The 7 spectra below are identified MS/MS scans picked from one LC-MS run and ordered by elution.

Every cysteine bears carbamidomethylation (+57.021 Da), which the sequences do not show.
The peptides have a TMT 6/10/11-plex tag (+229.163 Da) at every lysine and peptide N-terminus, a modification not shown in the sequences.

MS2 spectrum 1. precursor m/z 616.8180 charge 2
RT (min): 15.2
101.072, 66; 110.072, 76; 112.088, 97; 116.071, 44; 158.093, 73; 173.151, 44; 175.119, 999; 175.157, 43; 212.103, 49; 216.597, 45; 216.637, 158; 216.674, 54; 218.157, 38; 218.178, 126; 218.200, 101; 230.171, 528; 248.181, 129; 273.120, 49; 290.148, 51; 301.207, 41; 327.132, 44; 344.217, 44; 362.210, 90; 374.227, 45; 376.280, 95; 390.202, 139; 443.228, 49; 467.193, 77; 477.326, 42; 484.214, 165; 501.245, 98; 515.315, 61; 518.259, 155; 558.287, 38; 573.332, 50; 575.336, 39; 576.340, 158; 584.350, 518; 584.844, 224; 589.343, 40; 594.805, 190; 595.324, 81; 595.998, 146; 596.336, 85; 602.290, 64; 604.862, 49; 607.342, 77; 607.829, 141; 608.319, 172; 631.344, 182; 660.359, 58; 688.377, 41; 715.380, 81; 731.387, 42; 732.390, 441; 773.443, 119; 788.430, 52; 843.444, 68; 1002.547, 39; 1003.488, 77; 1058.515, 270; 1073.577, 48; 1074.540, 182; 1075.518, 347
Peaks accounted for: 101.07: immonium Q | 112.09: immonium R-NH3 | 158.09: y1-NH3+ | 175.12: y1+ | 230.17: intact tag | 273.12: y2-NH3+ | 290.15: y2+ | 327.13: int(PND) | 362.21: a1+ | 390.20: b1+ | 484.21: y4-NH3+ | 501.25: y4+ | 518.26: b2+ | 602.29: y5+ | 631.34: b3+ | 715.38: y6+ | 732.39: b4+ | 843.44: y7+ | 1058.52: b7+
Likeliest peptide: CQLTPNDR, probability 99%
Backbone bonds with an ion: 6 of 7

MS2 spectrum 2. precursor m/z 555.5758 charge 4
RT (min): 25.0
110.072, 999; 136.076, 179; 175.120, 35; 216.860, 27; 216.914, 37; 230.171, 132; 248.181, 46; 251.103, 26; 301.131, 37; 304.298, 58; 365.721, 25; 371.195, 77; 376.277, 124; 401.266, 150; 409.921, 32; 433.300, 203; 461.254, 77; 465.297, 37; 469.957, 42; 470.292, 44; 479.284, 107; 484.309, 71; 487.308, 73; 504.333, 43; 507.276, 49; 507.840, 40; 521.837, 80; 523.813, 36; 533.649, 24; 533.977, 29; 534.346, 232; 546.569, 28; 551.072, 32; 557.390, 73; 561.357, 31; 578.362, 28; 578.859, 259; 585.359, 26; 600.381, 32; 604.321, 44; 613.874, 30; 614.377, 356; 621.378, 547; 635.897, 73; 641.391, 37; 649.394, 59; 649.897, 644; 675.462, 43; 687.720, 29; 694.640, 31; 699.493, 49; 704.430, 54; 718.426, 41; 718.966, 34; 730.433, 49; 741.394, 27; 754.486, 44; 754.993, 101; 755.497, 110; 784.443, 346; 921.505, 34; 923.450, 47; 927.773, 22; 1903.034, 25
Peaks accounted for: 110.07: immonium H | 136.08: immonium Y | 230.17: intact tag | 251.10: int(YS) | 301.13: int(HY) | 376.28: y1+ | 401.27: b3++ | 433.30: y2+ | 461.25: y6++ | 465.30: b4++ | 479.28: b9+++ | 521.84: b5++ | 534.35: y3+ | 551.07: precursor-H2O++++ | 578.86: b6++ | 614.38: b7++ | 621.38: y4+ | 649.90: b8++ | 718.43: b9++ | 784.44: y5+ | 921.51: y6+
Likeliest peptide: KVDQLNAAHYSTGK, probability 99%
Backbone bonds with an ion: 11 of 13

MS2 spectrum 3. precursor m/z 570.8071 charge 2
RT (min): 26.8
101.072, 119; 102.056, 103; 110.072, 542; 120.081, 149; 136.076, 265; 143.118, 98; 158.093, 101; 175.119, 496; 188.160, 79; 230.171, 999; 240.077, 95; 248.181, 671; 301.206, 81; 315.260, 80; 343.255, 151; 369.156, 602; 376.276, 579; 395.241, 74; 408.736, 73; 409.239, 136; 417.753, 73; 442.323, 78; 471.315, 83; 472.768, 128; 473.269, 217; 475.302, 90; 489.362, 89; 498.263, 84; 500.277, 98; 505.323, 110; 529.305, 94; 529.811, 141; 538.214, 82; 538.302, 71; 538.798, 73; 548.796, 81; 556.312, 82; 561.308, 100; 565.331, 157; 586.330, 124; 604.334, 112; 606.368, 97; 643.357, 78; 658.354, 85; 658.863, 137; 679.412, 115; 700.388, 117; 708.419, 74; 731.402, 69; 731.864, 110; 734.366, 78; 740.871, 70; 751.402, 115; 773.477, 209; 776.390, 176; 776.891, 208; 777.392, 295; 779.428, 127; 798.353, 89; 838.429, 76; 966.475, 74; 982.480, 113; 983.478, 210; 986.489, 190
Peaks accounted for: 101.07: immonium Q | 120.08: immonium F | 158.09: y1-NH3+ | 175.12: y1+ | 230.17: intact tag | 315.26: a1+ | 343.26: b1+ | 586.33: b3-H2O+ | 604.33: b3+ | 751.40: b4+ | 798.35: y6+ | 838.43: b5+
Likeliest peptide: LCTFSQR, probability 90%
Backbone bonds with an ion: 5 of 6

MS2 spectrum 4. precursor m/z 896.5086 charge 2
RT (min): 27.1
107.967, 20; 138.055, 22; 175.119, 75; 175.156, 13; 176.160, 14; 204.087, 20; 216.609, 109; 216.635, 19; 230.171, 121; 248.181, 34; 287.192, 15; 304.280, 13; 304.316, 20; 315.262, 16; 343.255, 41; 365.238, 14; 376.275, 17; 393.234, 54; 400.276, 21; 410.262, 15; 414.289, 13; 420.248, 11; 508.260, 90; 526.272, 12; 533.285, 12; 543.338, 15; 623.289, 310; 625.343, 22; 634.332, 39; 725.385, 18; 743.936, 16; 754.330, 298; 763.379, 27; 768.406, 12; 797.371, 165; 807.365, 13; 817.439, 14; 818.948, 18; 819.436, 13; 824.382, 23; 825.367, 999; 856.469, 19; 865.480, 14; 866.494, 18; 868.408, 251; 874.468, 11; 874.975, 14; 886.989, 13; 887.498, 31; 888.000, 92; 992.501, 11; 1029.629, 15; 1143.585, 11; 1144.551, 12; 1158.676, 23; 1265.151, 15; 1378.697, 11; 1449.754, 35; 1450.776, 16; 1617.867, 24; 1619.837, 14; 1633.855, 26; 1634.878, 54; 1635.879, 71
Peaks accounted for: 175.12: y1+ | 230.17: intact tag | 315.26: a1+ | 343.26: b1+ | 414.29: b2+ | 533.29: y5+ | 543.34: b3+ | 625.34: y9++ | 634.33: y6+ | 725.39: y11++ | 743.94: b10++ | 763.38: y7+ | 887.50: precursor-H2O++ | 888.00: precursor-NH3++ | 1029.63: b5+ | 1158.68: b6+ | 1378.70: y10+ | 1449.75: y11+ | 1617.87: b11+
Likeliest peptide: LAEKEETGVAMR, probability 90%
Backbone bonds with an ion: 8 of 11

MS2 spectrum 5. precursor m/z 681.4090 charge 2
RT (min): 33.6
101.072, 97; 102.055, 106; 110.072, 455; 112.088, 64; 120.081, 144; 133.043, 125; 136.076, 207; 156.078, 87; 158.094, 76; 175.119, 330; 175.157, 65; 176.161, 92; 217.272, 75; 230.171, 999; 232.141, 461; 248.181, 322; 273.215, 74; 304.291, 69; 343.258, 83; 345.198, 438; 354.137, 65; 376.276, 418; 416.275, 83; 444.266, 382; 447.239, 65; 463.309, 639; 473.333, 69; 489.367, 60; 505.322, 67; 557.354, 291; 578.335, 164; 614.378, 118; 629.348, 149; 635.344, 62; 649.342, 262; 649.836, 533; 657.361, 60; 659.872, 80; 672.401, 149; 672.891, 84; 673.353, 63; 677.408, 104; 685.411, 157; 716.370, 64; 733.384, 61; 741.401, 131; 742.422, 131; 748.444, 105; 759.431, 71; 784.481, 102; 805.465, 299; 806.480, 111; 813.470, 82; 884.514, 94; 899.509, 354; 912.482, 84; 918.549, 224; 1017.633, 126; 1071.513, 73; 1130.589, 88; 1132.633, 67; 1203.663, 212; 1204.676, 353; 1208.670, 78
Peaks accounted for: 230.17: intact tag | 345.20: b1+ | 376.28: y1+ | 416.28: a2+ | 444.27: b2+ | 463.31: y2+ | 557.35: b3+ | 578.34: y3+ | 614.38: b4+ | 672.40: precursor-H2O++ | 672.89: precursor-NH3++ | 677.41: y4+ | 685.41: b5+ | 748.44: y5+ | 784.48: b6+ | 805.47: y6+ | 899.51: b7+ | 918.55: y7+
Likeliest peptide: DVIGAVDSK, probability 99%
Backbone bonds with an ion: 8 of 8

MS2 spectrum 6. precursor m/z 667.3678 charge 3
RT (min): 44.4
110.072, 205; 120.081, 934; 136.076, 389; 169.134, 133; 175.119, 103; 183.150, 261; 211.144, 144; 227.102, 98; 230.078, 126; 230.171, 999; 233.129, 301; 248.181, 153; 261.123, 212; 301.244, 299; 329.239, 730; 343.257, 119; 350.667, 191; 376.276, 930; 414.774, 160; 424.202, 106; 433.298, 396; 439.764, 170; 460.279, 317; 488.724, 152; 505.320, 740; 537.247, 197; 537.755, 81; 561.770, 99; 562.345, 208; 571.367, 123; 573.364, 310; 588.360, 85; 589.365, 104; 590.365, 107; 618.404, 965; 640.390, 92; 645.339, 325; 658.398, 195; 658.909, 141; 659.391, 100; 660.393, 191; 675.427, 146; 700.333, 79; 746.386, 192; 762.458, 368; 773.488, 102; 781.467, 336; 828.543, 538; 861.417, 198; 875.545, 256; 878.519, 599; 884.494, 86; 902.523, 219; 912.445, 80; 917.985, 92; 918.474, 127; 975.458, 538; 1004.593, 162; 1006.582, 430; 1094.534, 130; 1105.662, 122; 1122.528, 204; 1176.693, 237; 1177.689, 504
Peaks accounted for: 110.07: immonium H | 120.08: immonium F | 230.17: intact tag | 350.67: b4++ | 376.28: y1+ | 414.77: y5++ | 424.20: b5++ | 488.72: b6++ | 505.32: y2+ | 537.25: b7++ | 618.40: y3+ | 700.33: b4+ | 828.54: y5+ | 912.45: b6-CH4SO+
Likeliest peptide: M[Oxidation]HDAFEPVPILEK, probability 99%
Backbone bonds with an ion: 8 of 12
Probable co-eluting peptide: VMLSLEGK (2+), giving 433.30: y2+ | 460.28: b2+ | 562.35: y3+ | 573.36: b3+ | 660.39: b4+ | 675.43: y4+ | 762.46: y5+ | 875.55: y6+ | 902.52: b6+ | 1006.58: y7+

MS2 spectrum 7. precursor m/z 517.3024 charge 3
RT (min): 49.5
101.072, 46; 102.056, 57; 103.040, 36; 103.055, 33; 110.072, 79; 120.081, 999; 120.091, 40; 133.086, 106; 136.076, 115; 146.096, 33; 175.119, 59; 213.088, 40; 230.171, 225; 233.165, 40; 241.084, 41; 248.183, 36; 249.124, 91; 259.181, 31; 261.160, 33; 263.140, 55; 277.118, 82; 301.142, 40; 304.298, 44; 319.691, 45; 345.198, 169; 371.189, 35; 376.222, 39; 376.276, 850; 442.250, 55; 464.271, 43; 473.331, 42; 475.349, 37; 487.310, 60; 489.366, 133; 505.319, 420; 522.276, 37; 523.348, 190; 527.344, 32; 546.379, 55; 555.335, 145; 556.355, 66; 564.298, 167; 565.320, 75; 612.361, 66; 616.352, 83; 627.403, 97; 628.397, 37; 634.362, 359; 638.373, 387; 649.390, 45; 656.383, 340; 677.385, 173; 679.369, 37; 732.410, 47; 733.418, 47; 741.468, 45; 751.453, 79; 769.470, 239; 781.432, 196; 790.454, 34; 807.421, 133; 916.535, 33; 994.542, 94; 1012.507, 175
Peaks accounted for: 102.06: immonium E | 120.08: immonium F | 230.17: intact tag | 233.17: int(LF-CO) | 249.12: int(FE-CO) | 261.16: int(LF) | 277.12: int(FE) | 345.20: b1+ | 376.28: y1+ | 442.25: b2+ | 487.31: y2-H2O+ | 505.32: y2+ | 527.34: a3+ | 555.34: b3+ | 616.35: y3-H2O+ | 634.36: y3+ | 638.37: b4-H2O+ | 656.38: b4+ | 741.47: a5+ | 751.45: b5-H2O+ | 769.47: b5+ | 781.43: y4+ | 916.54: b6+
Likeliest peptide: DPLTLFEEK, probability 99%
Backbone bonds with an ion: 8 of 8

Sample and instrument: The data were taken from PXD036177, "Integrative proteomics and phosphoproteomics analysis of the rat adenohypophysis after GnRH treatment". The material is from Rattus norvegicus. Recorded for this sample: material: adenohypophysis; multiplexed conditions: negative control and GnRH (gonadorelin) treated. Peptides were generated by digestion with trypsin. Instrument: Q Exactive HF, HCD.